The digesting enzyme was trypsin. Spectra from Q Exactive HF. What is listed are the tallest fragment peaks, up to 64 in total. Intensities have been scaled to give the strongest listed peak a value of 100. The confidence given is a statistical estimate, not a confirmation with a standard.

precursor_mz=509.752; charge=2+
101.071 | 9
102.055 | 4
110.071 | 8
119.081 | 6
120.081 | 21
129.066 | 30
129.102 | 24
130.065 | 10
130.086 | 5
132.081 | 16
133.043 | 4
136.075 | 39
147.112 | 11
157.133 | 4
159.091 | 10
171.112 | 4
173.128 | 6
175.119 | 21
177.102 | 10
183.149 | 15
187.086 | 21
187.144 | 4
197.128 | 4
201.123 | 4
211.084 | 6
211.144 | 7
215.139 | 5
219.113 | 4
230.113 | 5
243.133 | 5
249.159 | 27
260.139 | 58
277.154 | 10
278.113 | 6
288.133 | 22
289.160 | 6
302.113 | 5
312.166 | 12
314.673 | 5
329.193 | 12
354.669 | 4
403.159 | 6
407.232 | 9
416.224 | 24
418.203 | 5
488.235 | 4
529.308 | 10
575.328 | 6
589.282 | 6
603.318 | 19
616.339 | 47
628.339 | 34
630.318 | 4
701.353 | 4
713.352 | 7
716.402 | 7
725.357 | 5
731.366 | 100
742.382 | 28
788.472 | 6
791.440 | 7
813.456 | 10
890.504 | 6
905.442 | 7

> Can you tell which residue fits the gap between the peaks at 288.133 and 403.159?
The spacing comes out at 115.026. That corresponds to aspartate (D), residue mass 115.027.

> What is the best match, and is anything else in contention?
TWDSLSPGR, probability 99%

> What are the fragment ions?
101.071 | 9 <none>
102.055 | 4 <none>
110.071 | 8 <none>
119.081 | 6 <none>
120.081 | 21 <none>
129.066 | 30 <none>
129.102 | 24 <none>
130.065 | 10 <none>
130.086 | 5 <none>
132.081 | 16 <none>
133.043 | 4 <none>
136.075 | 39 <none>
147.112 | 11 <none>
157.133 | 4 <none>
159.091 | 10 <imm. W>
171.112 | 4 <none>
173.128 | 6 <none>
175.119 | 21 <y1>
177.102 | 10 <none>
183.149 | 15 <none>
187.086 | 21 <none>
187.144 | 4 <none>
197.128 | 4 <none>
201.123 | 4 <none>
211.084 | 6 <none>
211.144 | 7 <none>
215.139 | 5 <none>
219.113 | 4 <none>
230.113 | 5 <none>
243.133 | 5 <none>
249.159 | 27 <none>
260.139 | 58 <a2>
277.154 | 10 <none>
278.113 | 6 <none>
288.133 | 22 <b2>
289.160 | 6 <none>
302.113 | 5 <none>
312.166 | 12 <y3-NH3>
314.673 | 5 <none>
329.193 | 12 <y3>
354.669 | 4 <none>
403.159 | 6 <b3>
407.232 | 9 <none>
416.224 | 24 <y4>
418.203 | 5 <none>
488.235 | 4 <none>
529.308 | 10 <y5>
575.328 | 6 <none>
589.282 | 6 <none>
603.318 | 19 <none>
616.339 | 47 <y6>
628.339 | 34 <none>
630.318 | 4 <none>
701.353 | 4 <none>
713.352 | 7 <y7-H2O>
716.402 | 7 <none>
725.357 | 5 <none>
731.366 | 100 <y7>
742.382 | 28 <none>
788.472 | 6 <none>
791.440 | 7 <none>
813.456 | 10 <none>
890.504 | 6 <none>
905.442 | 7 <none>
Another precursor seems to contribute: IYNPIENR, charge 2, m/z 509.77; its peaks: b2 277.15, y2 289.16, y3 418.20, y5 628.34, y6 742.38, y7 905.44